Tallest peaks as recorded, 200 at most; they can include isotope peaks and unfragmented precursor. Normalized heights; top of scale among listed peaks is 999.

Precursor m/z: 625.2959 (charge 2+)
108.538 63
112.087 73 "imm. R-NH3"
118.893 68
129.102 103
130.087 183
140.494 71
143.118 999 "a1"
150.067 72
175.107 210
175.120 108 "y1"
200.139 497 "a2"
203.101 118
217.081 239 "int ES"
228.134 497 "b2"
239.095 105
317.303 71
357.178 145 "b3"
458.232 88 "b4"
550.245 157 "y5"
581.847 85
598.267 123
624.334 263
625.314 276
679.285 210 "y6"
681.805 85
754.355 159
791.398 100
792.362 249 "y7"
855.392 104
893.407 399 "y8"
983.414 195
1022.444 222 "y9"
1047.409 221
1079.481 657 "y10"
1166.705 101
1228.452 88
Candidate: (cam)-IGETLESC(cam)GAR 0.85
Mods: carbamidomethylation on the N-terminus and carbamidomethylation on C8 | Calculated mass: 1248.5769 Da | Mass error: +0.3 ppm | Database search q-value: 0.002 | Residues the ladder does not order: S7-A10

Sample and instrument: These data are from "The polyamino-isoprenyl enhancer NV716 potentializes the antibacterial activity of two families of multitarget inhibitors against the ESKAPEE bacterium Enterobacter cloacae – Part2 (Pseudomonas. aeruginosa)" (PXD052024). The sample was prepared from Pseudomonas aeruginosa BWHPSA046. Sample conditions: strain: PAO1; material: total cell lysate; extract: streptavidin enrichment of desthiobiotin-clicked proteins. The digest was prepared with trypsin. Source instrument: Q Exactive Plus. Multiply charged fragments may be listed at their singly charged m/z, since the data were charge-deconvoluted.